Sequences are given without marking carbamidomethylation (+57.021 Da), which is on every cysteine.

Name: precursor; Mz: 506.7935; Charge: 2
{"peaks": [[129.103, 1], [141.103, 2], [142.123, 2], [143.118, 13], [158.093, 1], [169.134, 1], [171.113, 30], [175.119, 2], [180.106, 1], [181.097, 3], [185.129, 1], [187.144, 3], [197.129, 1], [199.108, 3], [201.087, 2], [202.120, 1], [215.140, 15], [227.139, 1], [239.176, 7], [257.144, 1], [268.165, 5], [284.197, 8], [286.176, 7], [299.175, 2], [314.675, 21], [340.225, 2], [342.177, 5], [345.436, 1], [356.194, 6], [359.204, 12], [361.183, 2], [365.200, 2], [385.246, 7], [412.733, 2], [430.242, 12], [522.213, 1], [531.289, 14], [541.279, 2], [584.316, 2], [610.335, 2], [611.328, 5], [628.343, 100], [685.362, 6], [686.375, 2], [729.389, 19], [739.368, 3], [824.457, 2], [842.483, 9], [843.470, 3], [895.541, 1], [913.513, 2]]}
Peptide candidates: {"VALTPTAPSR": 0.99}
Elemental formula: C44H77N13O14
Monoisotopic mass: 1011.5713 Da
Precursor mass error: +1.1 ppm
Protein: Protein ITPRID2 (ITPRID2, P28290)
Residues: 1153-1162
Protein's organism: Homo sapiens
Stretches of unproven order: P8-S9
Matched peaks: a2 (143.118) | y1-NH3 (158.093) | b2 (171.113) | y1 (175.119) | internal TP-H2O (181.097) | internal AL (185.129) | internal LT-CO (187.144) | internal LT-H2O (197.129) | internal TP (199.108) | internal LT (215.140) | y5-H2O²⁺ (257.144) | internal ALT-H2O (268.165) | b3 (284.197) | internal ALT (286.176) | y6²⁺ (314.675) | y3-NH3 (342.177) | y7-H2O²⁺ (356.194) | y3 (359.204) | y7²⁺ (365.200) | b4 (385.246) | y8-H2O²⁺ (412.733) | y4 (430.242) | y5 (531.289) | y6-H2O (610.335) | y6 (628.343) | y7 (729.389) | y8-H2O (824.457) | y8 (842.483) | y9 (913.513)

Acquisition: The sample was prepared from Homo sapiens. Frag. method: HCD.